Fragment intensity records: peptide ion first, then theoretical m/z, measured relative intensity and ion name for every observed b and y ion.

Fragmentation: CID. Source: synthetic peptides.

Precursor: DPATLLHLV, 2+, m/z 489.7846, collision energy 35
213.087(139) b2
231.170(118) y2
241.160(3) y4(2+)
284.124(310) b3
297.702(9) y5(2+)
348.226(7) y6(2+)
368.229(309) y3
374.703(212) b7(2+)
383.745(80) y7(2+)
385.172(347) b4
431.245(297) b8(2+)
432.271(240) y8(2+)
481.313(999) y4
498.256(82) b5
594.397(580) y5
611.340(194) b6
695.445(590) y6
748.399(273) b7
766.482(249) y7
861.483(141) b8
863.535(3) y8

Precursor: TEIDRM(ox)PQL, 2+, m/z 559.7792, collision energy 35
231.098(347) b2
260.160(15) y2
308.158(2) b5(2+)
344.182(67) b3
357.213(387) y3
381.676(17) b6(2+)
388.192(6) y6(2+)
430.203(31) b7(2+)
444.734(999) y7(2+)
459.209(52) b4
494.232(851) b8(2+)
504.249(64) y4
509.255(44) y8(2+)
615.310(65) b5
660.350(89) y5
762.345(459) b6
775.377(261) y6
859.398(17) b7
888.461(455) y7
987.456(17) b8
1017.503(2) y8

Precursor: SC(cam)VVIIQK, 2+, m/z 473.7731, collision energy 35
147.113(20) y1
248.070(395) b2
275.171(46) y2
300.708(1) y5(2+)
347.138(248) b3
350.242(3) y6(2+)
388.255(136) y3
430.257(66) y7(2+)
446.207(146) b4
501.340(225) y4
559.291(79) b5
600.408(680) y5
672.375(65) b6
699.476(999) y6
800.433(78) b7

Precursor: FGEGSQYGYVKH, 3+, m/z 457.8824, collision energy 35
156.077(138) y1
192.124(2) y3(2+)
205.097(244) b2
273.655(10) y4(2+)
284.172(18) y2
302.166(36) y5(2+)
334.140(79) b3
383.240(101) y3
383.698(101) y6(2+)
391.161(35) b4
447.727(54) y7(2+)
478.193(10) b5
491.243(80) y8(2+)
519.754(635) y9(2+)
546.303(39) y4
584.275(634) y10(2+)
603.325(116) y5
606.252(53) b6
608.785(94) b11(2+)
612.786(999) y11(2+)
766.388(29) y6
769.315(9) b7
826.337(4) b8
894.447(2) y7
981.479(1) y8
989.400(6) b9
1038.500(2) y9
1088.468(17) b10

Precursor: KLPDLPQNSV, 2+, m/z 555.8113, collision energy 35
205.118(48) y2
242.186(129) b2
284.179(5) b5(2+)
319.161(37) y3
332.705(1) b6(2+)
339.239(13) b3
447.220(20) y4
454.266(105) b4
497.272(662) b9(2+)
544.273(999) y5
567.350(712) b5
657.357(87) y6
664.403(17) b6
772.384(7) y7
792.461(122) b7
869.436(320) y8
906.504(124) b8
982.520(8) y9
993.536(39) b9

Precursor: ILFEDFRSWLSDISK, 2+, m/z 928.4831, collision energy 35
347.229(281) y3
374.244(45) b3
461.245(4) b7(2+)
462.256(103) y4
503.286(25) b4
546.296(17) y9(2+)
549.288(320) y5
597.801(56) b9(2+)
618.313(114) b5
619.830(219) y10(2+)
654.343(78) b10(2+)
662.372(181) y6
677.344(121) y11(2+)
697.859(11) b11(2+)
741.865(67) y12(2+)
755.372(136) b12(2+)
765.382(28) b6
811.914(14) b13(2+)
815.399(692) y13(2+)
848.451(97) y7
855.430(68) b14(2+)
871.941(134) y14(2+)
921.483(146) b7
935.483(127) y8
1008.515(165) b8
1091.584(72) y9
1194.594(356) b9
1238.653(568) y10
1307.678(655) b10
1353.680(126) y11
1394.710(163) b11
1482.722(61) y12
1509.737(999) b12
1622.821(533) b13
1629.791(113) y13
1709.853(197) b14
1742.875(3) y14